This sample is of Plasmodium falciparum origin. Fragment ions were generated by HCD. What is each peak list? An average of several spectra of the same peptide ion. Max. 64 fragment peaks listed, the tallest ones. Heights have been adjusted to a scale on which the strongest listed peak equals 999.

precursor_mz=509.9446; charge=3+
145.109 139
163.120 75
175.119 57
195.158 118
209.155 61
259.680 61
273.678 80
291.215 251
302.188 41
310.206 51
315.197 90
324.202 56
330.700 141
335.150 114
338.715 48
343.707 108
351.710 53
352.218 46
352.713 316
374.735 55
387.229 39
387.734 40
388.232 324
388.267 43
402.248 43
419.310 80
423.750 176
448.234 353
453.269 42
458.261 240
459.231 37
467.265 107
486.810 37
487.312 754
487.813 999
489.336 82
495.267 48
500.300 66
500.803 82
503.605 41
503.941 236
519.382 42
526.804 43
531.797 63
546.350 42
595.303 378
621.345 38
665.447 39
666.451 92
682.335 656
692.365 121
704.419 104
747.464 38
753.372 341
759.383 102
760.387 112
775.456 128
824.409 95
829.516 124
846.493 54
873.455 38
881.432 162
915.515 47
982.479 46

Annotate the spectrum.
m/z 145.109: whole tag
m/z 175.119: y1+
m/z 209.155: b1++
m/z 273.678: b2++
m/z 315.197: b3-H2O++
m/z 324.202: b3++
m/z 335.150: y2+
m/z 343.707: b4-H2O++
m/z 352.713: b4++
m/z 388.232: b5++
m/z 423.750: b6++
m/z 448.234: y3+
m/z 458.261: b7-H2O++
m/z 467.265: b7++
m/z 503.941: precursor-H2O+++
m/z 531.797: b8-H2O++
m/z 546.350: b2+
m/z 595.303: y4+
m/z 682.335: y5+
m/z 704.419: b4+
m/z 747.464: a5+
m/z 753.372: y6+
m/z 775.456: b5+
m/z 824.409: y7+
m/z 846.493: b6+
m/z 881.432: y8+
m/z 915.515: b7-H2O+
m/z 982.479: y9+

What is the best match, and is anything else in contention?
- (itraq4)-K(itraq4)ETGAASFLC(cam)R - 99%

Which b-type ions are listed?
b1, b2, b3, b4, b5, b6 and b7.

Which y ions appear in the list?
y1, y2, y3, y4, y5, y6, y7, y8 and y9.